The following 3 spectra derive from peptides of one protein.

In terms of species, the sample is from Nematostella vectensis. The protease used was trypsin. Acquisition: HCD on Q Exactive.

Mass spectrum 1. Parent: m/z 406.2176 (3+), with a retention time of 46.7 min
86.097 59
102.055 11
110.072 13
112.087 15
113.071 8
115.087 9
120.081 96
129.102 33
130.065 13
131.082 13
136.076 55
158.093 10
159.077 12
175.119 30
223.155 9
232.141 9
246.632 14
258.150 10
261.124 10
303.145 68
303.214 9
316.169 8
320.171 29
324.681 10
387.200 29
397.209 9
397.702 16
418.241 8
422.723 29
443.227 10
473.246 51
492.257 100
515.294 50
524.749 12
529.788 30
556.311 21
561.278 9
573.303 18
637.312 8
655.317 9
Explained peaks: 175.119 y1, 387.200 y7²⁺, 422.723 y8²⁺, 473.246 y9²⁺, 529.788 y10²⁺, 573.303 y11²⁺, 159.077 b2, 158.093 y1-NH3, 131.082 a2, 86.097 immonium L/I, 102.055 immonium E, 112.087 immonium R-NH3
Suggested sequence: ASLTAAENAGRR
Probability correct: 0.99

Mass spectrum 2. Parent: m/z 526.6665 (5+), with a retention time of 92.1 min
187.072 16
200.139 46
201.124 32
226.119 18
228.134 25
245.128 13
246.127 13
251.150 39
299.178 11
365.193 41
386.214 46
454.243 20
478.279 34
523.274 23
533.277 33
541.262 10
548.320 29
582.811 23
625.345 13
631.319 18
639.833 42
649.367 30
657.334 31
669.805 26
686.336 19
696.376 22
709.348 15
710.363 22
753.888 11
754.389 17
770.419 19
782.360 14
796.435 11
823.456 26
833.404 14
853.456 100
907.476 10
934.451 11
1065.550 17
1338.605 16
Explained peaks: 386.214 y3, 523.274 y4, 686.336 y5, 833.404 y6, 934.451 y7, 541.262 y8²⁺, 1338.605 y10, 669.805 y10²⁺, 782.360 y12²⁺, 251.150 b2, 365.193 b3, 478.279 b4, 625.345 b5, 754.389 b6
Suggested sequence: LHNIFELAKPQPC[Carbamidomethyl]FTFYHPNR
Probability correct: 0.99

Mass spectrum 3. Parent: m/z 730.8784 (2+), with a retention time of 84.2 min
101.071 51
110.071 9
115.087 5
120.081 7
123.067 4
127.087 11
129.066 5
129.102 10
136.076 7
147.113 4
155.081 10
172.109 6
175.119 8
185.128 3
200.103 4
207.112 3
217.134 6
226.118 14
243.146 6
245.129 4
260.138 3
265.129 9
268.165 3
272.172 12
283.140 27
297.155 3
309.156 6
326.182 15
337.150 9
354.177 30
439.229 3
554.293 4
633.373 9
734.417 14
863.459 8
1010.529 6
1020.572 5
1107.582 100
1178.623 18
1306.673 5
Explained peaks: 175.119 y1, 633.373 y5, 734.417 y6, 863.459 y7, 1010.529 y8, 1107.582 y9, 554.293 y9²⁺, 1178.623 y10, 1306.673 y11, 155.081 b2, 283.140 b3, 354.177 b4, 265.129 b3-H2O, 337.150 b4-NH3, 127.087 a2, 326.182 a4, 172.109 int(QA-CO), 200.103 int(QA), 217.134 int(PF-CO), 226.118 int(PQ), 245.129 int(PF), 297.155 int(PQA), 101.071 immonium Q, 120.081 immonium F, 136.076 immonium Y
Suggested sequence: GPQAPFETPYVVR
Probability correct: 0.99

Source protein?
Protein arginine N-methyltransferase (NEMVEDRAFT_v1g166119, A7S3Y9).

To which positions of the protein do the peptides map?
ASLTAAENAGRR (312-323), GPQAPFETPYVVR (432-444), LHNIFELAKPQPCFTFYHPNR (445-465).

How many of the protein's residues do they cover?
46 of 575 residues (8%).